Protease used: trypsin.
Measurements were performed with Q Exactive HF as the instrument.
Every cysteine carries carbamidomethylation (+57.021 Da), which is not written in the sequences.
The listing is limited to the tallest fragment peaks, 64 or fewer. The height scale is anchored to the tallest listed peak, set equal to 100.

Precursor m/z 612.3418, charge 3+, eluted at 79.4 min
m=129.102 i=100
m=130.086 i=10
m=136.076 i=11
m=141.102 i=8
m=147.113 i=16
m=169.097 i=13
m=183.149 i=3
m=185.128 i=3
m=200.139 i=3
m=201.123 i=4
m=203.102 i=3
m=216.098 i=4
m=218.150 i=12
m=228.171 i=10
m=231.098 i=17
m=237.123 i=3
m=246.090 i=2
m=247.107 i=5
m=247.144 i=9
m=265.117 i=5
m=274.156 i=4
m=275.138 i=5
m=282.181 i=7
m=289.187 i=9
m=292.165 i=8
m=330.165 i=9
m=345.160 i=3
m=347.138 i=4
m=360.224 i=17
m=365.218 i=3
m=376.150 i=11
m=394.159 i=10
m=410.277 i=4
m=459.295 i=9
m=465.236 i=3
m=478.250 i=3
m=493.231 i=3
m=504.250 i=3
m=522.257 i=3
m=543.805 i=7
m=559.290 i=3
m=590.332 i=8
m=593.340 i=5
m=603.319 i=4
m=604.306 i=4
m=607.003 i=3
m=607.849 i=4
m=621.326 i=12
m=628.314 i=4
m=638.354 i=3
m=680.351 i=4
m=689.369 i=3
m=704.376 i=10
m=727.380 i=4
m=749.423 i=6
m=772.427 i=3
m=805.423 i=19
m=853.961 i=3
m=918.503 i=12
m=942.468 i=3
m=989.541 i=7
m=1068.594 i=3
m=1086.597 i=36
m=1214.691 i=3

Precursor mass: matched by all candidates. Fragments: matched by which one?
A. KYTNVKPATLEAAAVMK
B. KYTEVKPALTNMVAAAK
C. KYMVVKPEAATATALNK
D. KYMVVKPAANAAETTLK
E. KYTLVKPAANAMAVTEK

Candidate B. b and y ions with a match: 5 for A, 20 for B, 9 for C, 10 for D and 5 for E.

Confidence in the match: 0.99
Fragment matches: y1 = 147.113; y2 = 218.150; y3 = 289.187; y4 = 360.224; y5 = 459.295; y6 = 590.332; y7 = 704.376; y8 = 805.423; y9 = 918.503; y10 = 989.541; y11 = 1086.597; y11^2+ = 543.805; y12 = 1214.691; y12^2+ = 607.849; y15^2+ = 772.427; y16^2+ = 853.961; b2 = 292.165; b4 = 522.257; b5 = 621.326; b6 = 749.423; y1-H2O = 129.102; y1-NH3 = 130.086; y2-H2O = 200.139; y2-NH3 = 201.123; y11-H2O = 1068.594; b2-H2O = 274.156; b2-NH3 = 275.138; b4-H2O = 504.250; b5-H2O = 603.319; b12-NH3^2+ = 680.351; a3 = 365.218; PA-CO internal = 141.102; PA internal = 169.097; AL internal = 185.128; TE-CO internal = 203.102; TN internal = 216.098; VK internal = 228.171; TE internal = 231.098; YT-CO internal = 237.123; NM internal = 246.090; YT-H2O internal = 247.107; YT internal = 265.117; PAL internal = 282.181; TEV internal = 330.165; NMV internal = 345.160; TNM internal = 347.138; YTE-H2O internal = 376.150; YTE internal = 394.159; KPAL internal = 410.277; YTEV internal = 493.231; PALTNM internal = 628.314; immonium Y = 136.076